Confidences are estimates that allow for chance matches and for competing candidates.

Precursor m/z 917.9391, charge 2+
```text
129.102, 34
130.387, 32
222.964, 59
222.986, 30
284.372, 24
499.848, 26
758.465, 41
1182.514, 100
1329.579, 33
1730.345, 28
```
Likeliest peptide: KYTLFSTSAEGHNHSR [0.60]
Neutral mass: 1833.864 Da
Annotated peaks:
```text
129.102, 34 <unassigned>
130.387, 32 <unassigned>
222.964, 59 <unassigned>
222.986, 30 <unassigned>
284.372, 24 <unassigned>
499.848, 26 <unassigned>
758.465, 41 <unassigned>
1182.514, 100 <y11>
1329.579, 33 <y12>
1730.345, 28 <unassigned>
```

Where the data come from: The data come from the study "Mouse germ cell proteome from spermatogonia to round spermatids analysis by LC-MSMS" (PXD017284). The sample derives from Mus musculus. The sample: material: male germ cells; fraction: fraction 4. Protease: trypsin. Fragment spectra were generated by HCD and measured on Q Exactive HF.